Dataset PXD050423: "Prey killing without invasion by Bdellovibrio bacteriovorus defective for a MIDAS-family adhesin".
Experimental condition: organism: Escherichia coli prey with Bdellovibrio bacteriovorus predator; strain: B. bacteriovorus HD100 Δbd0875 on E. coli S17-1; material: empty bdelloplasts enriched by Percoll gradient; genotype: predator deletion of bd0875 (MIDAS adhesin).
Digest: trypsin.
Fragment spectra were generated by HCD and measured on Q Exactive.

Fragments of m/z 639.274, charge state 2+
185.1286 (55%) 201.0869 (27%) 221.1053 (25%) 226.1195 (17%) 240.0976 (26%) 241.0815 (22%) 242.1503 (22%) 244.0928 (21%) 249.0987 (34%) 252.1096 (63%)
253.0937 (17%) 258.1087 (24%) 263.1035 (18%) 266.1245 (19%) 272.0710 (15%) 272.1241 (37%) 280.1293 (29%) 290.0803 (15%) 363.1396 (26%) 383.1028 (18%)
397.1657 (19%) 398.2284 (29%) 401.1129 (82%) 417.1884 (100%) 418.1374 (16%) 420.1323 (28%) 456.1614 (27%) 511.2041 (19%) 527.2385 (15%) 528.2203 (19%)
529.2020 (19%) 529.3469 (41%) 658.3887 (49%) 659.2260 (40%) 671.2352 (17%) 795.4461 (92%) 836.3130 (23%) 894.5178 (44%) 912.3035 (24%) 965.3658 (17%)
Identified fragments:
y2 +NF 280.1293
y3 +H 417.1884
y6 +C[Carbamidomethyl]MQ 836.3130
y7 +E 965.3658
b2 +AL 185.1286
y2-NH3 263.1035
y4-H2O 527.2385
y4-NH3 528.2203
int MQH 397.1657
int QEC[Carbamidomethyl] 418.1374
Likeliest peptide: ALQEC[Carbamidomethyl]MQHNF, 99%
Monoisotopic mass: 1276.5329 Da
Matched intensity: 25%
Cleavages seen: 5 of 9
Stretches of unproven order: A1-L2, C5-Q7, N9-F10